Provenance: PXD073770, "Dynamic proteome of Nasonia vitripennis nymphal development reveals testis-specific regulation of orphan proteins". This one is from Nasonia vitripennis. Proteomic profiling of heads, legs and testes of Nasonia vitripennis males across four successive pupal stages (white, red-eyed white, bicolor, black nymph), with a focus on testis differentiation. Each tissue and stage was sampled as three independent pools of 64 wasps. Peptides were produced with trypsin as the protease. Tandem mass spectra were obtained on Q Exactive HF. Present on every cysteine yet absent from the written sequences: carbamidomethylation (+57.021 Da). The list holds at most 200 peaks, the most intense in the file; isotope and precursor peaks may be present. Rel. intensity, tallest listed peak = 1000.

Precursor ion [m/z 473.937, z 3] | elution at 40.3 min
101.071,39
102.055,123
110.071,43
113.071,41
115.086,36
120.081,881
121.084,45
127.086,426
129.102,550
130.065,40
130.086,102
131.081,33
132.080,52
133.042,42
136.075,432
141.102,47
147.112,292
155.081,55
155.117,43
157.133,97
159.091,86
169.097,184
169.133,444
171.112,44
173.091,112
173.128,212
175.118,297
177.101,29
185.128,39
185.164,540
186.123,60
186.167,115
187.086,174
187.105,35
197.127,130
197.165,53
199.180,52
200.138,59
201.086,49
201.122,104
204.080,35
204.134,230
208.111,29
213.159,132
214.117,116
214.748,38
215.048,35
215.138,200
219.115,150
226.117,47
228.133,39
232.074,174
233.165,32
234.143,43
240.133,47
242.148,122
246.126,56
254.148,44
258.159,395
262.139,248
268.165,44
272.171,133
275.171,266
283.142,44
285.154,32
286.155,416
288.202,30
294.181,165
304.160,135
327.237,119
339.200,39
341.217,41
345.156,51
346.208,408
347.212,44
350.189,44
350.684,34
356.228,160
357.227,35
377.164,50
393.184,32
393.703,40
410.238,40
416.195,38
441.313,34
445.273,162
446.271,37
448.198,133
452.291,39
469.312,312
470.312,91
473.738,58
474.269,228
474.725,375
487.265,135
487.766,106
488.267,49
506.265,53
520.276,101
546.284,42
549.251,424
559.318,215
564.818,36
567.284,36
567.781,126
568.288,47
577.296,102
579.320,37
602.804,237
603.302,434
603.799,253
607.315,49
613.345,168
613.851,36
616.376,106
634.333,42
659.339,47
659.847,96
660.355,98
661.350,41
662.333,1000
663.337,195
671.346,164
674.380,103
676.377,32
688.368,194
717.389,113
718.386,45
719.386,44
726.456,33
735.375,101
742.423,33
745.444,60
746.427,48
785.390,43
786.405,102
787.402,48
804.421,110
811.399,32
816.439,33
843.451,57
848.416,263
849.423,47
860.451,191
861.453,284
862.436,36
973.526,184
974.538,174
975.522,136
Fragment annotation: 147.11 = y1 +K, 204.13 = y2 +G, 275.17 = y3 +A, 346.21 = y4 +A, 445.27 = y5 +V, 559.32 = y6 +N, 717.39 = y8 +GT, 804.42 = y9 +S, 356.23 = b3 +KNI, 469.31 = b4 +L, 616.38 = b5 +F, 975.52 = b9, 129.10 = y1-H2O, 130.09 = y1-NH3, 186.12 = y2-H2O, 187.11 = y2-NH3, 350.19 = y8-H2O^2, 350.68 = y8-NH3^2, 786.41 = y9-H2O, 393.70 = y9-H2O^2, 226.12 = b2-NH3, 113.07 = b2-H2O^2, 339.20 = b3-NH3, 452.29 = b4-NH3, 742.42 = b7-H2O, 242.15 = internal-VAA, 285.15 = internal-NVA, 341.22 = internal-NIL, 120.08 = immonium F, 121.08 = immonium F iso1, 347.21 = y4 iso1, 470.31 = b4 iso1, 718.39 = y8 iso1, 787.40 = y9-H2O iso1
Top hit: KNILFSGTNVAAGK
How sure: 99%
Modifications: none
Chemical formula: C63H106N18O19
Calculated mass: 1418.7882 Da
Share of listed intensity explained: 26%
Cleavages seen: 10 of 13
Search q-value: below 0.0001
From protein: Calcium-transporting ATPase (100113791, A0A7M7T782)
Residues: 205-218
Species: Nasonia vitripennis
Probably mixed in: VIACIGEKLEER, charge 3, m/z 472.92; its peaks: 175.12 = y1, 213.16 = b2, 304.16 = y2, 546.28 = y4, 674.38 = y5, 860.45 = y7, 973.53 = y8